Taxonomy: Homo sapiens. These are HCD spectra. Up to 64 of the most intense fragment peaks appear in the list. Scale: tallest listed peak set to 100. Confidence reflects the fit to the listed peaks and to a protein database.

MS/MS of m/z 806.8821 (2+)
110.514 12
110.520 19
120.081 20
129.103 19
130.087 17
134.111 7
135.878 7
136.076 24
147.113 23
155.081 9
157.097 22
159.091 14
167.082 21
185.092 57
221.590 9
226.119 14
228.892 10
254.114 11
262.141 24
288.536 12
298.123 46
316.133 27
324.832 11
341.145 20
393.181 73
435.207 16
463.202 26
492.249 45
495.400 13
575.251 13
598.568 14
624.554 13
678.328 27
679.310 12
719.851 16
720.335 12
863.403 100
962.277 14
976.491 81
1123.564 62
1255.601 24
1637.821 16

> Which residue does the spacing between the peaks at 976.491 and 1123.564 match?
The gap equals 147.073 and corresponds to phenylalanine (F), which has a residue mass of 147.068.

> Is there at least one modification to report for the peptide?
No, none.

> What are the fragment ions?
120.081 imm. F; 129.103 y1-H2O; 130.087 y1-NH3; 147.113 y1; 157.097 internal-SP-CO; 159.091 imm. W; 167.082 internal-SP-H2O; 185.092 internal-SP; 254.114 b3-H2O; 262.141 y2; 298.123 internal-PSM-H2O; 316.133 internal-PSM; 341.145 b4-H2O; 393.181 y3; 463.202 internal-PSMF; 492.249 y4; 678.328 y5; 719.851 y12²⁺; 863.403 y7; 976.491 y8; 1123.564 y9

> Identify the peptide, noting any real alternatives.
SSPSMFIGQWVMDK - very high, 99%

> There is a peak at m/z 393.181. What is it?
m/z 393.181: y3, the last 3 residues (MDK), charge 1+.

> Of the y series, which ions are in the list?
y1, y2, y3, y4, y5, y7, y8, y9 and y12.

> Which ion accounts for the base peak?
The ion at m/z 863.403 is y7, corresponding to the last 7 residues (GQWVMDK), charge 1+.